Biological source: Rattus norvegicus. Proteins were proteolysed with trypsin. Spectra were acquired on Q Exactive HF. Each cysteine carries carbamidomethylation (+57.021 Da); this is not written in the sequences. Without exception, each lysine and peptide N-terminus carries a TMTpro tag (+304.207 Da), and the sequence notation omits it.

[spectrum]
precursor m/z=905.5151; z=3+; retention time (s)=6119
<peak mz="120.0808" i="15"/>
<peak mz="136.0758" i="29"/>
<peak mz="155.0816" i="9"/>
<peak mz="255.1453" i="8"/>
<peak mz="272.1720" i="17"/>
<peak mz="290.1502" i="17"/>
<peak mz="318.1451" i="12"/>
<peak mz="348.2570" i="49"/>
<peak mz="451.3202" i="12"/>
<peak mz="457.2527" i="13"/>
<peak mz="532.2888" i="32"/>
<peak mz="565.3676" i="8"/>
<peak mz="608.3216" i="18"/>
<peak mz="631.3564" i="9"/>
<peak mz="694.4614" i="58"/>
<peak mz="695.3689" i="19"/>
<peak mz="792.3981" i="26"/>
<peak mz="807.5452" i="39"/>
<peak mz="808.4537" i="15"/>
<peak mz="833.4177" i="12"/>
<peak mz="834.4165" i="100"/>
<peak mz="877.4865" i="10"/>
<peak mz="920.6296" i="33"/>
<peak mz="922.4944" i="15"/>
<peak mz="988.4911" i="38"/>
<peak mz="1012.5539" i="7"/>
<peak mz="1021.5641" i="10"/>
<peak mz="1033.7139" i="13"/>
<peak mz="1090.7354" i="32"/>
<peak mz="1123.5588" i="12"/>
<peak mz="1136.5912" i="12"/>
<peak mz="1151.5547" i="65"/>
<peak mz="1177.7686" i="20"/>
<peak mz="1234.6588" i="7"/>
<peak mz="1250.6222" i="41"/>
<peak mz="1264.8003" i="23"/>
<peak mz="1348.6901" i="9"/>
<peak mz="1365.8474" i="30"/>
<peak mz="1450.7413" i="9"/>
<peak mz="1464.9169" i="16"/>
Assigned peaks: 272.1720: y2, 694.4614: y6, 807.5452: y7, 920.6296: y8, 1033.7139: y9, 1090.7354: y10, 1177.7686: y11, 1264.8003: y12, 1365.8474: y13, 1464.9169: y14, 608.3216: b3, 834.4165: b5, 988.4911: b7, 1151.5547: b8, 1250.6222: b9, 1450.7413: b11, 255.1453: y2-NH3, 1123.5588: a8, 155.0816: internal PG, 318.1451: internal PGY, 136.0758: imm(Y)
Sequence: SESPEPGYVVTSSGLLLPVLLPR
Probability correct: 99%
Modified residues: only the fixed ones | Molecular formula: C118[13C]7H205N27[15N]2O37 | Matched intensity: 68% | Cleavages seen: 14 of 22 | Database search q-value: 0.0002 | Protein: Alsin (Als2, P0C5Y8) | Protein positions: 1456-1478 | Organism: Rattus norvegicus | Neutral mass: 2713.523 Da